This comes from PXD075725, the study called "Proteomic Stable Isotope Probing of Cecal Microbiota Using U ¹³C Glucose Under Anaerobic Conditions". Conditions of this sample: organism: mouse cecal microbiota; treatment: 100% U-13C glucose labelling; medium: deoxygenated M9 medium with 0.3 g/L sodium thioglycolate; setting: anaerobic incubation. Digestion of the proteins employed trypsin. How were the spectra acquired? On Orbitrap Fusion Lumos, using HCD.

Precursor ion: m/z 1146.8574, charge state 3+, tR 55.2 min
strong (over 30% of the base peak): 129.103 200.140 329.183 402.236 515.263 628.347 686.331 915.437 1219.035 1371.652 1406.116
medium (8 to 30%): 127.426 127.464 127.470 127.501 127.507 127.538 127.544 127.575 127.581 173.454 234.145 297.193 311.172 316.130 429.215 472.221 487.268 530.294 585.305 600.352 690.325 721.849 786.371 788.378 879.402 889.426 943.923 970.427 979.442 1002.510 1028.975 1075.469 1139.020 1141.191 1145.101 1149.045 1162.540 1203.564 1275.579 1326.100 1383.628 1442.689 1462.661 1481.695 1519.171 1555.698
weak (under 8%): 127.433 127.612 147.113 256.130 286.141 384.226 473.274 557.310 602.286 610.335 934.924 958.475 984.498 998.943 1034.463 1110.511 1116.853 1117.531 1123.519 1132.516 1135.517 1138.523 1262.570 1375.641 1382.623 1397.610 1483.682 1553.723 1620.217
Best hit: AKEWIC[Carbamidomethyl]TIC[Carbamidomethyl]GYVAEGEEAPAKC[Carbamidomethyl]PQC[Carbamidomethyl]GAPASK (0.99)
Molecular formula: C146H228N40O48S4 | Calculated monoisotopic mass: 3437.5513 Da | Backbone bonds with an ion: 25 of 30 | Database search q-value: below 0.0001 | Precursor neutral mass: 3437.550 Da | Order not shown by the fragments: A1-K2, G15-E16, P19-A20, P23-Q24, P28-A29
Labelled peaks:
147.113 → y1
234.145 → y2
402.236 → y4
473.274 → y5
530.294 → y6
690.325 → y7
915.437 → y9
1075.469 → y10
1203.564 → y11
602.286 → y11++
1371.652 → y13
686.331 → y13++
1442.689 → y14
721.849 → y14++
786.371 → y15++
879.402 → y17++
943.923 → y18++
979.442 → y19++
1028.975 → y20++
1110.511 → y21++
1139.020 → y22++
1219.035 → y23++
1275.579 → y24++
1326.100 → y25++
1406.116 → y26++
1462.661 → y27++
1555.698 → y28++
1620.217 → y29++
200.140 → b2
329.183 → b3
515.263 → b4
628.347 → b5
788.378 → b6
889.426 → b7
1002.510 → b8
1162.540 → b9
1382.623 → b11
1481.695 → b12
998.943 → b17++
1034.463 → b18++
1262.570 → b22++
1519.171 → b27++
129.103 → y1-H2O
384.226 → y4-H2O
1553.723 → y15-H2O
934.924 → y18-H2O++
1397.610 → y26-NH3++
311.172 → b3-H2O
610.335 → b5-H2O
984.498 → b8-H2O
487.268 → a4
600.352 → a5
1141.191 → parent-NH3+++
256.130 → int(PAS)
297.193 → int(PAK)
316.130 → int(EW)
429.215 → int(EWI)
557.310 → int(KEWI)
1383.628 → b11 M+1